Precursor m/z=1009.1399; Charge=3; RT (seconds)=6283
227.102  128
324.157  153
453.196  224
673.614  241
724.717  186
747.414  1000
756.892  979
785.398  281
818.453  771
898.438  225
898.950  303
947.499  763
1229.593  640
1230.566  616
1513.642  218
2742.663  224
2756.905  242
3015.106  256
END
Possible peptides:
1. QVLEEEDEEEPEGPPEELEAPALYGAR (60%)
2. something else (40%)
Measured neutral mass: 3024.398 Da
Assignments:
227.102  int EP
324.157  int PPE
453.196  int PPEE
747.414  y7
756.892  y14++
785.398  y15++
818.453  y8
898.438  y17++
947.499  y9
1513.642  b13

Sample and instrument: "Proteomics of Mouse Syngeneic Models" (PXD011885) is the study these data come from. Biological source: Mus musculus. Recorded for this sample: strain: EL4; tumor type: T cell lymphoma; extract: membrane-enriched fraction. Cleaved with trypsin. The instrument was Q Exactive, and the fragmentation method was HCD.